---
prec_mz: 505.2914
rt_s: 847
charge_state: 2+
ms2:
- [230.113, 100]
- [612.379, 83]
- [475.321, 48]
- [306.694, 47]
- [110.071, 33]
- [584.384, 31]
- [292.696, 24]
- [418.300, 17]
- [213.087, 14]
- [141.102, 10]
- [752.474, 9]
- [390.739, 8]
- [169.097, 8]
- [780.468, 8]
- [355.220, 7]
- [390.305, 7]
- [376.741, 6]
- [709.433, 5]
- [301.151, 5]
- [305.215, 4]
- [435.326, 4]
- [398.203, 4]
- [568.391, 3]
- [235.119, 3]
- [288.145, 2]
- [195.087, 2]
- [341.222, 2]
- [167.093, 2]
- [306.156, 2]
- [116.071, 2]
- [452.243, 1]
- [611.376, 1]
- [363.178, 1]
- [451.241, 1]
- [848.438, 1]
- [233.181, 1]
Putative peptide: (+304.21)-IGHPAPN
How sure: 0.95
Close rivals: none close
Modified residues: a TMTpro tag on the N-terminus; Chemical formula: C39[13C]7H73N11[15N]2O12; Error: +0.5 ppm; From protein: Peroxiredoxin-1 (PRDX1, Q06830); Position in protein: 8-14; Protein's organism: Homo sapiens; Observed mass: 1008.568 Da; Order not shown by the fragments: P6-N7
Marked peaks:
230.113	y2
301.151	y3
398.203	y4
418.300	b1
475.321	b2
612.379	b3
709.433	b4
355.220	b4 2+
780.468	b5
390.739	b5 2+
213.087	y2-NH3
390.305	a1
584.384	a3
752.474	a5
141.102	PA-CO internal
167.093	GH-CO internal
169.097	PA internal
195.087	GH internal
235.119	HP internal
306.156	HPA internal
363.178	GHPA internal
110.071	immonium H
305.215	tag ion

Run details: Organism: Homo sapiens. Digestion of the proteins employed trypsin. Fragmentation by HCD.